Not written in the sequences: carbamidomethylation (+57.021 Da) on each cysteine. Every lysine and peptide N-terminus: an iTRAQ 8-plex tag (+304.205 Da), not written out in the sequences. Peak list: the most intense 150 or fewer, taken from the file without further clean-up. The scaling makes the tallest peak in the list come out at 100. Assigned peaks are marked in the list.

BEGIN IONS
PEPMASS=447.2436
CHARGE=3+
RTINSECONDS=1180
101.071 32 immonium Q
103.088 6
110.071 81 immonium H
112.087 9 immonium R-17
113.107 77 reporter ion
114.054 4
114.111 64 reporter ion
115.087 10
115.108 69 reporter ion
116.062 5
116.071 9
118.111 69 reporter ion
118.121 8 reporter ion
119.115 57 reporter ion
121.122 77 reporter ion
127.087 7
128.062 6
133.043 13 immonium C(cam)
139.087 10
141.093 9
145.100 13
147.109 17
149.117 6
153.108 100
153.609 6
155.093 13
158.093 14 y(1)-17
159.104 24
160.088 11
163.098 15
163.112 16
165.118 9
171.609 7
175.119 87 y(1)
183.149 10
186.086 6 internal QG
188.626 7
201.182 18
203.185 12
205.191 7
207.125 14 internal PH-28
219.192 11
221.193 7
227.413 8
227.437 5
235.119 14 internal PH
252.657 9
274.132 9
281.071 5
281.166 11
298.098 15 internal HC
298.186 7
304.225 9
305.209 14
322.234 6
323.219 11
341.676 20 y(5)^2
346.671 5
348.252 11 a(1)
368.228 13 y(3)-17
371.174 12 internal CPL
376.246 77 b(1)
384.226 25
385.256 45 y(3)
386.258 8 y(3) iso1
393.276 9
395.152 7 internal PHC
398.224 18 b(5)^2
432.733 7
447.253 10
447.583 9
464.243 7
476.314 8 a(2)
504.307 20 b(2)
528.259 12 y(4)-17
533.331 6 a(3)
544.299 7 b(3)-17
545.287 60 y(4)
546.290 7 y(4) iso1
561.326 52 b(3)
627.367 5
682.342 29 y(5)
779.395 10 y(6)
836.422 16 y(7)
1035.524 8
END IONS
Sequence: AQGPHCPLR
Confidence: 99%
Calculated monoisotopic mass: 1338.7133 Da
Precursor mass error: -3.3 ppm
Share of listed intensity explained: 67%
Bonds covered: 7 of 8
Protein: GH3 domain containing (GHDC, A0A452DW45)
Location: 78-86
Organism: Capra hircus
Precursor neutral mass: 1338.709 Da
Stretches of unproven order: P7-L8

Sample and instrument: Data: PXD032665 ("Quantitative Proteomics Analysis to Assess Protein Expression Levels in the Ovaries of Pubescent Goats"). The sample was taken from Capra hircus. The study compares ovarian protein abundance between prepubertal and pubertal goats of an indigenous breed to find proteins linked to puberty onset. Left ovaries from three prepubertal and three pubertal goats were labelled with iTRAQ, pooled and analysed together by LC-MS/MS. Conditions of this sample: strain: Anhui white goat; material: ovary; itraq mix: prepubertal and pubertal ovaries. Digestion: trypsin. The experiment used Q Exactive HF as its mass spectrometer.